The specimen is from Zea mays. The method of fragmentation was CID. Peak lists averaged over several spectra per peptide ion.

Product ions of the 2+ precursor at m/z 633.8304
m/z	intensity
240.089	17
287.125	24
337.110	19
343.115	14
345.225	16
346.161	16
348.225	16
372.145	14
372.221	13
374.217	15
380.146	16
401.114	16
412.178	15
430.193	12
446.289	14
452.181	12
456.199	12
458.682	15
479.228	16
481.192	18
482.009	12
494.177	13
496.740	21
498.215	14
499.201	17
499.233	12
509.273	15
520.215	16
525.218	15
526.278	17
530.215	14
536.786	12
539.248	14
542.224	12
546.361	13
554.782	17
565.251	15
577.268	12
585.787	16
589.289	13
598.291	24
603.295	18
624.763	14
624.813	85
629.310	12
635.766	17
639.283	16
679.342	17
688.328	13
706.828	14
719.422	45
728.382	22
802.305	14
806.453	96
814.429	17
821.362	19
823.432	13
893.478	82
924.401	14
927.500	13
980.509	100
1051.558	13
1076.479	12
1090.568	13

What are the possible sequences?
ASGASSSSSVVVTK - 99%

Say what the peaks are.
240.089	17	none
287.125	24	b4+
337.110	19	none
343.115	14	none
345.225	16	none
346.161	16	none
348.225	16	none
372.145	14	none
372.221	13	none
374.217	15	none
380.146	16	none
401.114	16	none
412.178	15	none
430.193	12	none
446.289	14	y4+
452.181	12	none
456.199	12	none
458.682	15	none
479.228	16	none
481.192	18	none
482.009	12	none
494.177	13	none
496.740	21	none
498.215	14	none
499.201	17	none
499.233	12	none
509.273	15	none
520.215	16	none
525.218	15	none
526.278	17	y11++
530.215	14	b7-H2O+
536.786	12	none
539.248	14	none
542.224	12	none
546.361	13	none
554.782	17	y12++
565.251	15	none
577.268	12	none
585.787	16	none
589.289	13	y13-H2O++
598.291	24	y13++
603.295	18	none
624.763	14	none
624.813	85	precursor-H2O++
629.310	12	none
635.766	17	none
639.283	16	none
679.342	17	none
688.328	13	none
706.828	14	none
719.422	45	y7+
728.382	22	none
802.305	14	none
806.453	96	y8+
814.429	17	none
821.362	19	b10+
823.432	13	none
893.478	82	y9+
924.401	14	none
927.500	13	none
980.509	100	y10+
1051.558	13	y11+
1076.479	12	none
1090.568	13	y12-H2O+

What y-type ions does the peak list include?
y4, y7, y8, y9, y10, y11, y12 and y13.

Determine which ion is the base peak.
The m/z 980.509 peak is y10+, meaning the last 10 residues (SSSSSVVVTK), charge 1+.